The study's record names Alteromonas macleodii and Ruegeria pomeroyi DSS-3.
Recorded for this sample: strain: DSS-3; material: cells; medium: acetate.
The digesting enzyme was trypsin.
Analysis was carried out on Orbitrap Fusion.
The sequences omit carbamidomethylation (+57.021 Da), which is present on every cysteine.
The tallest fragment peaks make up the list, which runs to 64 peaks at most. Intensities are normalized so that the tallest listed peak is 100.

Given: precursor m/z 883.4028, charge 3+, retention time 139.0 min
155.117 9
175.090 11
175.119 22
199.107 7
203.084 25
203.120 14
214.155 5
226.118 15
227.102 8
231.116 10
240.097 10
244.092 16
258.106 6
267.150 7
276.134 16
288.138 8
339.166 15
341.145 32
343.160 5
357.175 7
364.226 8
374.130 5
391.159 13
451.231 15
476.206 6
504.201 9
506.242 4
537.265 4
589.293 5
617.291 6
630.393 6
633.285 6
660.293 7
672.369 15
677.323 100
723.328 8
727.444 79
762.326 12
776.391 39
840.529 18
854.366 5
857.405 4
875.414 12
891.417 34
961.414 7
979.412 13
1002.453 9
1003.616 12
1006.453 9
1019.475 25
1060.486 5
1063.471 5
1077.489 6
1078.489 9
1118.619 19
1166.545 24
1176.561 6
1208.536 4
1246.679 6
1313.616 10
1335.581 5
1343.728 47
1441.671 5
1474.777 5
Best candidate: VMGFATEDQVEQFFQDVPEFER (firm)
Elemental formula: C119H170N28O39S; Calculated monoisotopic mass: 2647.1901 Da; Error: -1.3 ppm; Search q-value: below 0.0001; Species: Ruegeria pomeroyi; Residues the ladder does not order: V1-M2, F4-A5, T6-Q9, P18-E19, F20-E21
Peaks accounted for:
175.119,y1
451.231,y3
226.118,y3^2
677.323,y5
339.166,y5^2
776.391,y6
891.417,y7
1019.475,y8
1166.545,y9
1313.616,y10
1441.671,y11
231.116,b2
288.138,b3
506.242,b5
979.412,b9
1078.489,b10
1335.581,b12
660.293,y5-NH3
1002.453,y8-NH3
1063.471,y17-NH3^2
961.414,b9-H2O
203.120,a2
199.107,PE-CO internal
227.102,PE internal
240.097,EQ-H2O internal
244.092,DQ internal
258.106,EQ internal
276.134,QF internal
343.160,DQV internal
357.175,QVE internal
391.159,FQD internal
Another precursor seems to contribute: AMVPTGTFEELMPQDYLPTQLLR, charge 3, m/z 884.11; its peaks: b2 203.084, y5 630.393, y6 727.444, y7 840.529, y9 1118.619, b11 1176.561, y10 1246.679, y11 1343.728, y12 1474.777